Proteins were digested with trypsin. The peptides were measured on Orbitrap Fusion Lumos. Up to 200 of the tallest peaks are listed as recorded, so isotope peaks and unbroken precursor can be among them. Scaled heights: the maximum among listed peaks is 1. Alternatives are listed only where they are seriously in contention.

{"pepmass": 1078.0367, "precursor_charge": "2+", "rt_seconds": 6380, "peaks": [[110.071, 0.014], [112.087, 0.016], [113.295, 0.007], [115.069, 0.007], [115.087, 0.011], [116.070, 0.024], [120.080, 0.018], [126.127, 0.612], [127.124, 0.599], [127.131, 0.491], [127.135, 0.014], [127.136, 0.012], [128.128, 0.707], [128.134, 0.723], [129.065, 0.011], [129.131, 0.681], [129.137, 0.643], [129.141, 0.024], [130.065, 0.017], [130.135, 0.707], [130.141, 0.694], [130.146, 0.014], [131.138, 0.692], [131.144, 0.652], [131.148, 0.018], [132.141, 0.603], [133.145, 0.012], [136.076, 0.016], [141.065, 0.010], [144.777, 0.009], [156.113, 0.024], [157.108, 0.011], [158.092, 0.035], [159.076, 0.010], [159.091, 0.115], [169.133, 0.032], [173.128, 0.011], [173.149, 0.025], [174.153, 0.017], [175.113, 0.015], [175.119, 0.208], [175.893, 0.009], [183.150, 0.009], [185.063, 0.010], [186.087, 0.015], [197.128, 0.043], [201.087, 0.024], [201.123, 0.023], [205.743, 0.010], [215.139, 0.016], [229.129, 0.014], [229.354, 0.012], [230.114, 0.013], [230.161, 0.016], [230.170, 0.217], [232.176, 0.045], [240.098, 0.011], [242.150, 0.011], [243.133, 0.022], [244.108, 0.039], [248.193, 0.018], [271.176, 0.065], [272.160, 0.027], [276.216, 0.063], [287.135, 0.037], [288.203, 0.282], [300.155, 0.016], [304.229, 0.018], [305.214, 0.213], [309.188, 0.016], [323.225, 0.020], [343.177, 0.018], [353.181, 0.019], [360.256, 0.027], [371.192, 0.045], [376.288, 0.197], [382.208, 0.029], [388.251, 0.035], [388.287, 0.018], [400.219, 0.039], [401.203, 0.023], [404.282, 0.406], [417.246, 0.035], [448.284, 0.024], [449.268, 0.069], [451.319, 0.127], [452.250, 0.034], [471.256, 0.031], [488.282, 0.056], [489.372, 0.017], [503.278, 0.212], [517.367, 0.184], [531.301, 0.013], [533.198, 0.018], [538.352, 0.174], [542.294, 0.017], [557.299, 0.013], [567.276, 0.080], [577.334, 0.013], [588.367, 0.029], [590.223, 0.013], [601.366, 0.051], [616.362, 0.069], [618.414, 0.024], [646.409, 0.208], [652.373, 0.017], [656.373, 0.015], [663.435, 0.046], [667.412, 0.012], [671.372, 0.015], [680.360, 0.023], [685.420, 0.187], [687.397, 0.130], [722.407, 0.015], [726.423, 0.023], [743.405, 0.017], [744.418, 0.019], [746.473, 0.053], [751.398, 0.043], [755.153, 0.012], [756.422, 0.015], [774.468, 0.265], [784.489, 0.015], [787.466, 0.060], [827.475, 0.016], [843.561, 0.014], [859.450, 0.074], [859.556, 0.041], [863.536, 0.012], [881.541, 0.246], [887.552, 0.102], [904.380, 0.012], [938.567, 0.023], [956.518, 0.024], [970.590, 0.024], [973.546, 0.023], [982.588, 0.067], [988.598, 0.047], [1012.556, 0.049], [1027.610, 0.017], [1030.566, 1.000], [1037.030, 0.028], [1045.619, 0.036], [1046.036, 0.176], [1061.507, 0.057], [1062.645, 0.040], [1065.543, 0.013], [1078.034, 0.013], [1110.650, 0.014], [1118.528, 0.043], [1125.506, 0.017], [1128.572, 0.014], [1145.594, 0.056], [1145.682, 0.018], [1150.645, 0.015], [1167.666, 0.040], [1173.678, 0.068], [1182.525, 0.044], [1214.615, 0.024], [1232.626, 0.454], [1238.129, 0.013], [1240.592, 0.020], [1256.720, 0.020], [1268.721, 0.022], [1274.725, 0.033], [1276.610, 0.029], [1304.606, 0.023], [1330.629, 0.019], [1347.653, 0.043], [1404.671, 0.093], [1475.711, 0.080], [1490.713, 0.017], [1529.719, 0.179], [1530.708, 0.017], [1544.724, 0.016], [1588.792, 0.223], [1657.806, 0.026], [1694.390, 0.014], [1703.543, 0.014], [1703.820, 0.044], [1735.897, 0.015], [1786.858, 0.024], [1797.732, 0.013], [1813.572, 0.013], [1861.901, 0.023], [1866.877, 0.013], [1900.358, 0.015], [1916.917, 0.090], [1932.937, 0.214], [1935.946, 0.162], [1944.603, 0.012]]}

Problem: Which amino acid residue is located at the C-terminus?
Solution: Arginine [R].

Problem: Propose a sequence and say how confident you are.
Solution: [TMTpro]-M[Oxidation]DLAGDSDGWVSLAELR (0.99)

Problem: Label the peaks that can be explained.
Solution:
112.087  immonium R-NH3
126.127  reporter ion
127.124  reporter ion
127.131  reporter ion
127.135  reporter ion
127.136  reporter ion
128.128  reporter ion
128.134  reporter ion
129.131  reporter ion
129.137  reporter ion
129.141  reporter ion
130.135  reporter ion
130.141  reporter ion
130.146  reporter ion
131.138  reporter ion
131.144  reporter ion
131.148  reporter ion
132.141  reporter ion
133.145  reporter ion
157.108  y_1-H2O+
158.092  y_1-NH3+
159.091  immonium W
175.119  y_1+
242.150  LAG internal
271.176  y_2-NH3+
272.160  SLA internal
288.203  y_2+
300.155  DLA internal
305.214  cleaved tag
343.177  GWV internal
400.219  y_3-NH3+
401.203  SLAE internal
417.246  y_3+
452.250  b_1+
471.256  y_4-NH3+
488.282  y_4+
503.278  b_2-CH4SO+
567.276  b_2+
601.366  y_5+
616.362  b_3-CH4SO+
671.372  y_6-NH3+
680.360  b_3+
687.397  b_4-CH4SO+
744.418  b_5-CH4SO+
751.398  b_4+
787.466  y_7+
859.450  b_6-CH4SO+
956.518  y_8-NH3+
973.546  y_8+
1012.556  y_9-H2O+
1030.566  y_9+
1046.036  parent-CH4SO++
1061.507  b_8-CH4SO+
1078.034  parent++
1118.528  b_9-CH4SO+
1125.506  b_8+
1128.572  y_10-NH3+
1145.594  y_10+
1182.525  b_9+
1214.615  y_11-H2O+
1232.626  y_11+
1304.606  b_10-CH4SO+
1330.629  y_12-NH3+
1347.653  y_12+
1404.671  y_13+
1475.711  y_14+
1490.713  b_12-CH4SO+
1588.792  y_15+
1703.820  y_16+

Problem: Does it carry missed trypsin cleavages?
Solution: Missed sites: 0.

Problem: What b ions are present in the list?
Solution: b1, b2, b3, b4, b8 and b9.

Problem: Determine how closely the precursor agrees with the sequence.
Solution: A theoretical m/z of 1078.0367 puts the error at 0.0 ppm.